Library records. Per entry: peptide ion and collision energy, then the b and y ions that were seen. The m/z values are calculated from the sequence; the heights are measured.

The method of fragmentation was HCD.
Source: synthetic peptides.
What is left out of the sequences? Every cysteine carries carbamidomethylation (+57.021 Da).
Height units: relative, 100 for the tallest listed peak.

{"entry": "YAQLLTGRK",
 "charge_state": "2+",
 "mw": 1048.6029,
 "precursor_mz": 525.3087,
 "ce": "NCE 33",
 "peaks": [[147.113, 8, "y1"], [231.145, 1, "y4(2+)"], [235.108, 31, "b2"], [287.687, 3, "y5(2+)"], [344.229, 2, "y6(2+)"], [360.235, 16, "y3"], [363.166, 49, "b3"], [408.259, 16, "y7(2+)"], [443.777, 22, "y8(2+)"], [461.283, 64, "y4"], [476.250, 9, "b4"], [574.367, 100, "y5"], [687.451, 92, "y6"], [815.510, 57, "y7"], [886.547, 24, "y8"], [903.505, 3, "b8"]]}

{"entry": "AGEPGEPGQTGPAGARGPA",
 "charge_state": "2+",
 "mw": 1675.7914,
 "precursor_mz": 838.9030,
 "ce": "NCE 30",
 "peaks": [[129.066, 2, "b2"], [187.108, 6, "y2"], [244.129, 2, "y3"], [258.108, 7, "b3"], [355.161, 10, "b4"], [400.230, 4, "y4"], [412.183, 6, "b5"], [471.267, 3, "y5"], [528.289, 9, "y6"], [541.225, 37, "b6"], [568.794, 42, "y13(2+)"], [599.326, 2, "y7"], [633.315, 4, "y14(2+)"], [695.299, 1, "b8"], [696.379, 9, "y8"], [710.352, 100, "y16(2+)"], [753.400, 20, "y9"], [774.874, 2, "y17(2+)"], [823.358, 2, "b9"], [854.448, 18, "y10"], [924.406, 2, "b10"], [982.506, 3, "y11"], [1039.528, 5, "y12"], [1136.581, 92, "y13"], [1265.623, 3, "y14"], [1322.645, 5, "y15"], [1419.698, 4, "y16"]]}

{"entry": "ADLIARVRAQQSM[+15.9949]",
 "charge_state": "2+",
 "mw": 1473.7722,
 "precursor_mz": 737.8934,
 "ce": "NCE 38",
 "peaks": [[166.053, 33, "y1"], [187.071, 22, "b2"], [253.085, 19, "y2"], [300.155, 100, "b3"], [381.144, 3, "y3"], [413.239, 17, "b4"], [448.277, 22, "b8(2+)"], [483.796, 8, "b9(2+)"], [484.277, 6, "b5"], [547.825, 19, "b10(2+)"], [611.854, 14, "b11(2+)"], [640.378, 17, "b6"], [644.861, 42, "y11(2+)"], [655.370, 19, "b12(2+)"], [736.341, 6, "y6"], [739.446, 8, "b7"], [966.584, 6, "b9"]]}

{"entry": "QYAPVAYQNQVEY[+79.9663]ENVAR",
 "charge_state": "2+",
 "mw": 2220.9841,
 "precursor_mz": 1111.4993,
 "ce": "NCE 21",
 "peaks": [[175.119, 7, "y1"], [246.156, 14, "y2"], [292.129, 4, "b2"], [345.224, 2, "y3"], [363.166, 15, "b3"], [459.267, 6, "y4"], [559.287, 11, "b5"], [588.310, 6, "y5"], [630.325, 8, "b6"], [793.388, 7, "b7"], [831.340, 9, "y6"], [832.359, 9, "y13(2+)"], [921.446, 4, "b8"], [930.420, 100, "y15(2+)"], [960.382, 13, "y7"], [965.938, 32, "y16(2+)"], [1059.451, 11, "y8"], [1262.616, 3, "b11"], [1301.552, 18, "y10"], [1429.611, 6, "y11"], [1592.674, 14, "y12"], [1663.711, 13, "y13"], [1859.832, 3, "y15"]]}

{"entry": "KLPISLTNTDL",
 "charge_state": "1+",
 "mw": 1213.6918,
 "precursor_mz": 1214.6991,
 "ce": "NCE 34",
 "peaks": [[242.186, 14, "b2"], [339.239, 9, "b3"], [348.177, 8, "y3"], [452.323, 36, "b4"], [462.219, 8, "y4"], [539.355, 23, "b5"], [563.267, 11, "y5"], [652.439, 40, "b6"], [676.351, 8, "y6"], [753.487, 30, "b7"], [763.383, 13, "y7"], [867.530, 27, "b8"], [968.578, 22, "b9"], [973.520, 100, "y9"], [1083.604, 38, "b10"], [1086.604, 9, "y10"]]}

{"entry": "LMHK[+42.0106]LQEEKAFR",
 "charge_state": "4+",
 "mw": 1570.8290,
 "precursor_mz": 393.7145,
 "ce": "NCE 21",
 "peaks": [[191.599, 1, "b3(2+)"], [261.163, 2, "y4(2+)"], [276.652, 1, "b4(2+)"], [322.187, 2, "y2"], [325.685, 5, "y5(2+)"], [382.191, 2, "b3"], [390.206, 2, "y6(2+)"], [393.224, 10, "y3"], [397.556, 3, "y9(3+)"], [443.242, 22, "y10(3+)"], [454.235, 5, "y7(2+)"], [461.744, 1, "b7(2+)"], [486.922, 100, "y11(3+)"], [510.777, 6, "y8(2+)"], [521.319, 1, "y4"], [552.296, 2, "b4"], [595.830, 12, "y9(2+)"], [664.359, 5, "y10(2+)"], [665.380, 2, "b5"], [779.405, 1, "y6"]]}

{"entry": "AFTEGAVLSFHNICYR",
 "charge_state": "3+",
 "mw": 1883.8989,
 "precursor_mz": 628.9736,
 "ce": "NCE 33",
 "peaks": [[175.119, 47, "y1"], [219.113, 73, "b2"], [320.160, 24, "b3"], [338.182, 12, "y2"], [431.703, 32, "y6(2+)"], [498.213, 37, "y3"], [505.237, 14, "y7(2+)"], [548.753, 48, "y8(2+)"], [605.295, 62, "y9(2+)"], [611.297, 37, "y4"], [654.830, 40, "y10(2+)"], [690.348, 24, "y11(2+)"], [718.859, 100, "y12(2+)"], [725.340, 80, "y5"], [774.369, 15, "b14(2+)"], [783.380, 40, "y13(2+)"], [833.904, 62, "y14(2+)"], [862.399, 68, "y6"], [1009.467, 46, "y7"], [1096.499, 86, "y8"], [1209.583, 42, "y9"], [1308.652, 10, "y10"]]}

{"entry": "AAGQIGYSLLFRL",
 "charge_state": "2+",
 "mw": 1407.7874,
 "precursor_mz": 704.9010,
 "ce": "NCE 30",
 "peaks": [[143.081, 16, "b2"], [200.103, 5, "b3"], [288.203, 8, "y2"], [328.162, 37, "b4"], [435.271, 11, "y3"], [441.246, 10, "b5"], [498.267, 2, "b6"], [548.355, 10, "y4"], [661.440, 8, "y5"], [748.472, 25, "y6"], [911.535, 17, "y7"], [968.556, 100, "y8"], [1081.641, 40, "y9"], [1209.699, 2, "y10"], [1266.720, 4, "y11"]]}

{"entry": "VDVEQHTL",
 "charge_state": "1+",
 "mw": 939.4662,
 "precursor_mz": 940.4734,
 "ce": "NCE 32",
 "peaks": [[215.103, 21, "b2"], [314.171, 33, "b3"], [370.208, 100, "y3"], [443.214, 33, "b4"], [571.272, 18, "b5"], [627.310, 18, "y5"], [708.331, 89, "b6"], [726.378, 40, "y6"], [809.379, 34, "b7"]]}

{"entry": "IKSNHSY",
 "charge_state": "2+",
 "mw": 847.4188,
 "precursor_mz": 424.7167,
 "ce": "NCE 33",
 "peaks": [[182.081, 34, "y1"], [242.186, 12, "b2"], [269.113, 33, "y2"], [290.664, 10, "b5(2+)"], [334.180, 8, "b6(2+)"], [368.175, 40, "y6(2+)"], [406.172, 70, "y3"], [520.215, 12, "y4"], [580.320, 14, "b5"], [607.247, 100, "y5"], [735.342, 92, "y6"]]}

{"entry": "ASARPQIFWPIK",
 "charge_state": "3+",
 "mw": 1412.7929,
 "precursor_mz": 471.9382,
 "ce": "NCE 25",
 "peaks": [[147.113, 5, "y1"], [159.076, 11, "b2"], [306.167, 5, "b6(2+)"], [345.702, 2, "y5(2+)"], [357.250, 17, "y3"], [362.709, 3, "b7(2+)"], [386.215, 2, "b4"], [436.243, 2, "b8(2+)"], [466.274, 2, "y7(2+)"], [514.800, 2, "y8(2+)"], [529.283, 1, "b9(2+)"], [543.329, 10, "y4"], [592.851, 6, "y9(2+)"], [611.326, 13, "b6"], [628.369, 86, "y10(2+)"], [671.885, 100, "y11(2+)"], [690.397, 12, "y5"], [724.410, 6, "b7"], [803.481, 3, "y6"], [871.478, 2, "b8"], [1028.593, 2, "y8"]]}

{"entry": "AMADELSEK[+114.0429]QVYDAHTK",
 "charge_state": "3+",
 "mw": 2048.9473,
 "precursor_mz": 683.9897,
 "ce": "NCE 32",
 "peaks": [[147.113, 39, "y1"], [203.085, 75, "b2"], [248.160, 23, "y2"], [274.122, 8, "b3"], [385.219, 28, "y3"], [389.149, 11, "b4"], [456.257, 47, "y4"], [571.283, 39, "y5"], [602.309, 19, "y9(2+)"], [666.831, 11, "y10(2+)"], [710.347, 46, "y11(2+)"], [734.347, 100, "y6"], [766.889, 14, "y12(2+)"], [831.410, 16, "y13(2+)"], [833.415, 62, "y7"], [888.924, 16, "y14(2+)"], [924.442, 33, "y15(2+)"], [961.474, 50, "y8"], [1203.612, 20, "y9"], [1332.654, 10, "y10"], [1419.686, 25, "y11"]]}